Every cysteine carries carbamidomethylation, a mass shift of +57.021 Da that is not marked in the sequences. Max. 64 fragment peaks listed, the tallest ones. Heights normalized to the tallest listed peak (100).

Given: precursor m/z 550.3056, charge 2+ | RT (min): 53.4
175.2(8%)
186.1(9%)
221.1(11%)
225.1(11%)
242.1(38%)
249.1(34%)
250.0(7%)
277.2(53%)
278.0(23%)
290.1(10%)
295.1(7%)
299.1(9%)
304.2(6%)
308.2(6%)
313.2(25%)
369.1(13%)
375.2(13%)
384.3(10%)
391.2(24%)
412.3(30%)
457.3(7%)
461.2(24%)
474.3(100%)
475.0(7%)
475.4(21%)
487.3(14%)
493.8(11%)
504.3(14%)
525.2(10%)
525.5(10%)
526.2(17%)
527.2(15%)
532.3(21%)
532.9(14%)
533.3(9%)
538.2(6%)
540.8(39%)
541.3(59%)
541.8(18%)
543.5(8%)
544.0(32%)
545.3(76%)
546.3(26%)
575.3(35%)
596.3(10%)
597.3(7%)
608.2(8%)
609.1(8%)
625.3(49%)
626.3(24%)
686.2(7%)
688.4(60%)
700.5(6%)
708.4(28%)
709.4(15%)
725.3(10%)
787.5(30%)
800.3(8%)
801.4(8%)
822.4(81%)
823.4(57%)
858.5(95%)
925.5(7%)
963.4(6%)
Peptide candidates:
- LQAVLAEAER: very high
Chemical formula: C47H82N14O16 | Monoisotopic mass: 1098.6033 Da | Precursor error: -6.1 ppm | Intensity explained: 37% | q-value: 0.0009 | Source protein: K Homology domain-containing protein (AB1Y20_003563, A0AB34J7B5) | Observed mass: 1098.597 Da | Order taken from the database: none
Ion assignments: 175.2 y1, 225.1 b2-17, 242.1 b2, 295.1 b3-18, 304.2 y2, 313.2 b3, 375.2 y3, 384.3 a4, 412.3 b4, 487.3 y4-17, 493.8 y9^2, 504.3 y4, 525.5 b5, 541.3 prec-18^2, 575.3 y5, 596.3 b6, 688.4 y6, 708.4 b7-17, 709.4 b7-17 isotope, 725.3 b7, 787.5 y7, 858.5 y8, 925.5 b9

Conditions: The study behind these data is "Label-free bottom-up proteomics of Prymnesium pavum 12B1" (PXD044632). Species sampled: Prymnesium parvum. Sample details: strain: 12B1; material: lyophilized cell pellet; extract: tryptic peptides (urea/SDS lysate). The protease here was trypsin. Instrument = Orbitrap Fusion; fragmentation = CID. Fragment m/z values are accurate only to about 0.5.